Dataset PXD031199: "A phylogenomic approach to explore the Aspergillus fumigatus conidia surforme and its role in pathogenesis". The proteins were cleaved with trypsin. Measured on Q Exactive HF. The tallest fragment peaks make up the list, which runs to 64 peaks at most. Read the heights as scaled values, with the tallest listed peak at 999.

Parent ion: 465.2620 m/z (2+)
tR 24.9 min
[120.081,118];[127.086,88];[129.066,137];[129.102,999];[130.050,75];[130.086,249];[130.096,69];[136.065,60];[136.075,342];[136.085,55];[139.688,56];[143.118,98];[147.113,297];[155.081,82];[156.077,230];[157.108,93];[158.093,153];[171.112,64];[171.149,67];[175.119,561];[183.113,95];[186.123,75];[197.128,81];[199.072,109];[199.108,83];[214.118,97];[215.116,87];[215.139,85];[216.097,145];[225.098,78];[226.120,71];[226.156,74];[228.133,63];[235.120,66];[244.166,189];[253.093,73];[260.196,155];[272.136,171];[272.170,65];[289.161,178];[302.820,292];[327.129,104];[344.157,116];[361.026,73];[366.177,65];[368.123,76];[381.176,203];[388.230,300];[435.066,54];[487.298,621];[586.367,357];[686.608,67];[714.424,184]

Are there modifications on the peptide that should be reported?
The answer is no.

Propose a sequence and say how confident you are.
TNQVVVGGR
How sure: 99%
Competing matches: n/a

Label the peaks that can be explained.
y5: 487.298
y1: 175.119
y6: 586.367
y4: 388.230
y7: 714.424
y3: 289.161
y3-NH3: 272.136
y1-NH3: 158.093
b2: 216.097
b3: 344.157
b2-NH3: 199.072
b3-NH3: 327.129
internal VGG: 214.118
y1-H2O: 157.108
y2-NH3: 215.116